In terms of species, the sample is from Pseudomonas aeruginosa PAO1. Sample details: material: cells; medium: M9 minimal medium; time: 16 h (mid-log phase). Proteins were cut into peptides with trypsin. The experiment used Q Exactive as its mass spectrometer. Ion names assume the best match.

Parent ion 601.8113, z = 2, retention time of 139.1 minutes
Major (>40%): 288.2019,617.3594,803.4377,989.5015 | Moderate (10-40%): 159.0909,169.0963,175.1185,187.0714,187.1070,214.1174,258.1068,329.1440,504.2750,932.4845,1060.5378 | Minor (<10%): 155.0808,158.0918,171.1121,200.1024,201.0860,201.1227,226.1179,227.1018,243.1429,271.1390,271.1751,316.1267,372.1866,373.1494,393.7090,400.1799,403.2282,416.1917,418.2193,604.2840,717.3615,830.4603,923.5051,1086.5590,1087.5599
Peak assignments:
175.1185,y1 +R
288.2019,y2 +L
403.2282,y3 +D
504.2750,y4 +T
617.3594,y5 +L
803.4377,y6 +W
932.4845,y7 +E
989.5015,y8 +G
1060.5378,y9 +A
214.1174,b3 +AAA
271.1390,b4 +G
400.1799,b5 +E
158.0918,y1-NH3
271.1751,y2-NH3
393.7090,y6-NH3 2+
243.1429,a4
372.1866,a5
187.0714,int. GE
200.1024,int. AAG
258.1068,int. AGE
316.1267,int. EW
329.1440,int. AAGE
373.1494,int. GEW
159.0909,immonium W
Peptide: AAAGEWLTDLR, very strong, 99%
Modified residues: none
Molecular formula: C53H83N15O17
Monoisotopic mass: 1201.6091 Da
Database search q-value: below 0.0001